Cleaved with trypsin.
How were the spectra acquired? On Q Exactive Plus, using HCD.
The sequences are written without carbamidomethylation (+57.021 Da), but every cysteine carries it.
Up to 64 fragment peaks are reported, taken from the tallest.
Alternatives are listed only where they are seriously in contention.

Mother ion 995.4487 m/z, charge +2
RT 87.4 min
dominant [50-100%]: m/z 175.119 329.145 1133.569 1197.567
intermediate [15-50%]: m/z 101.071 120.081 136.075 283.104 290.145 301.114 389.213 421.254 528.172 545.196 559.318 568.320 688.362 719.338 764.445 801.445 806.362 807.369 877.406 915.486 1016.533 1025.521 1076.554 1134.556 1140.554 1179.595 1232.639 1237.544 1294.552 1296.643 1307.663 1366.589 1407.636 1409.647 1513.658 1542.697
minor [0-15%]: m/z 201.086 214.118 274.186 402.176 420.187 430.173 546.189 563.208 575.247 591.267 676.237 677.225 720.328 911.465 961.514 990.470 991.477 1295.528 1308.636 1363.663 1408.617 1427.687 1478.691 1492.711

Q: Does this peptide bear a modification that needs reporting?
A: Yes, as follows: deamidation on N9 and oxidation on M11.

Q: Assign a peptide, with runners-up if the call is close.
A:
1) EGNFDMVGN(deam)NM(ox)PVFFVR - high, 95%

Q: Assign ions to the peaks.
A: 175.119 y1, 274.186 y2, 421.254 y3, 568.320 y4, 764.445 y6, 1025.521 y8, 1140.554 y9, 1197.567 y10, 1296.643 y11, 1427.687 y12, 1542.697 y13, 301.114 b3, 563.208 b5, 1076.554 y9-CH4SO, 1133.569 y10-CH4SO, 1232.639 y11-CH4SO, 283.104 b3-H2O, 430.173 b4-H2O, 545.196 b5-H2O, 546.189 b5-NH3, 676.237 b6-H2O, 677.225 b6-NH3, 120.081 immonium F